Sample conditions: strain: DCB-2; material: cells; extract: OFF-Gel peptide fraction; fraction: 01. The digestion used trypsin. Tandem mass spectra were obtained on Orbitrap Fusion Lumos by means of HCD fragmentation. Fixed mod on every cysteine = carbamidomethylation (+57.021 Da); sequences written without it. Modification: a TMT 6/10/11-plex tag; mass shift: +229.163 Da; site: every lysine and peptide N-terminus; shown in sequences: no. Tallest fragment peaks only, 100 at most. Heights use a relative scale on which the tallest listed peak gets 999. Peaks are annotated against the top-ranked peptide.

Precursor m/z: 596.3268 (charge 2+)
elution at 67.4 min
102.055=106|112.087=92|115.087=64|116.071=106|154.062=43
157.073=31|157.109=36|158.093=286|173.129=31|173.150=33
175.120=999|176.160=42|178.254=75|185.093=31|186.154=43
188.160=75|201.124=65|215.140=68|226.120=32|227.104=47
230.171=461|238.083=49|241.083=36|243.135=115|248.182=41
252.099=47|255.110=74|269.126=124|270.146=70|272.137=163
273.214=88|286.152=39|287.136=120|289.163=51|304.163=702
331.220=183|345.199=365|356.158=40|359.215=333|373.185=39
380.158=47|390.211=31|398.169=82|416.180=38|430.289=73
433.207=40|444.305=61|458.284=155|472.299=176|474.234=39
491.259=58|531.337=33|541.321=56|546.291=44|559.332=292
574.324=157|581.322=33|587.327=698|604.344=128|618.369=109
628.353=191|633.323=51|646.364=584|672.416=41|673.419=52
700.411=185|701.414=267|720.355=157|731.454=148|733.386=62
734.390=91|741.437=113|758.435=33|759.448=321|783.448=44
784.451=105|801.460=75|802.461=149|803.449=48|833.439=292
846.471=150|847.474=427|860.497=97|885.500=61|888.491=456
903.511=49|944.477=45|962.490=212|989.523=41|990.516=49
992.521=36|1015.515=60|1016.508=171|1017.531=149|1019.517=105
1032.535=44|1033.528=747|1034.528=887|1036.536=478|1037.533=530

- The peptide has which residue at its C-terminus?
  That is arginine (R).

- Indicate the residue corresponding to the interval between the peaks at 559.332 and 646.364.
  They sit 87.032 apart, and that matches serine (S) (residue mass 87.032).

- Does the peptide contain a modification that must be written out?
  Negative.

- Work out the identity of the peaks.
  102.055: imm E
112.087: imm R-NH3
157.109: y_1-H2O
158.093: y_1-NH3
173.129: int LS-CO
175.120: y_1
201.124: int LS
215.140: int LE-CO
230.171: tag ion
243.135: int LE
286.152: y_2-H2O
287.136: y_2-NH3
304.163: y_2
331.220: a_1
359.215: b_1
416.180: y_3-NH3
433.207: y_3
444.305: a_2
472.299: b_2
531.337: a_3
541.321: b_3-H2O
546.291: y_4
559.332: b_3
587.327: p-H2O²⁺
618.369: a_4
628.353: b_4-H2O
633.323: y_5
646.364: b_4
720.355: y_6
731.454: a_5
741.437: b_5-H2O
759.448: b_5
833.439: y_7
860.497: a_6
888.491: b_6
1017.531: b_7

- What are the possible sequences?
  1. ELSSLEER - 99%
Probable co-eluting peptide: DIEITTNR (2+, m/z 595.84): y_2 289.163, y_3 390.211, b_2 458.284, y_4 491.259, y_5 604.344, b_4 700.411, y_6 733.386, b_5 801.460, y_7 846.471